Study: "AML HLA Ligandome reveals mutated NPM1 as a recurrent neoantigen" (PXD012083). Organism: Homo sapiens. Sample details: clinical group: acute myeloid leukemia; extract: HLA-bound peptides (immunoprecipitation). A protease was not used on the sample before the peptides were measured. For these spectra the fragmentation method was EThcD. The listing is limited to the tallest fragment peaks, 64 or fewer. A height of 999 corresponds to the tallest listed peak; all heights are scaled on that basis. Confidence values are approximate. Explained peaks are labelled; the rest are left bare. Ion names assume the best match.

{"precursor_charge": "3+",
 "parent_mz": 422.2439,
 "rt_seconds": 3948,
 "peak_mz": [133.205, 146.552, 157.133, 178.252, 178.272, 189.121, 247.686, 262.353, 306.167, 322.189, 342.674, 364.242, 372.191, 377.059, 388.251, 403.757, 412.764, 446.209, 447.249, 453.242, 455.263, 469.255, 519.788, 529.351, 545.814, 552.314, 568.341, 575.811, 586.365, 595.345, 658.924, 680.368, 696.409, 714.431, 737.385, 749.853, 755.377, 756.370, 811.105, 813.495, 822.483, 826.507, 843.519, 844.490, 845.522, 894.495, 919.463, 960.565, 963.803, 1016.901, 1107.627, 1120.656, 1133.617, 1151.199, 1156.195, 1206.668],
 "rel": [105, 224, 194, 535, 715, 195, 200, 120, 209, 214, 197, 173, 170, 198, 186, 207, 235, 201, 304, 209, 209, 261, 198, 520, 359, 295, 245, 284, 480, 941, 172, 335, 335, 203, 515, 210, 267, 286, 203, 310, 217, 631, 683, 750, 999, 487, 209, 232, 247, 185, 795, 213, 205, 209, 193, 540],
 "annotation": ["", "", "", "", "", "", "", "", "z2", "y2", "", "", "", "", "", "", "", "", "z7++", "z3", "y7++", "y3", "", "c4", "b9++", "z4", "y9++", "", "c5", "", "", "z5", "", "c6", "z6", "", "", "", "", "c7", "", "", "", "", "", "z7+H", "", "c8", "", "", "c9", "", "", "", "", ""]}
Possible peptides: {"EIIRGQVFFR": "99%"}
Molecular formula: C59H93N17O14
Calculated monoisotopic mass: 1263.7088 Da
Error: +0.9 ppm
Matched intensity: 34%
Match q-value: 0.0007
Organism: Homo sapiens
Measured neutral mass: 1263.710 Da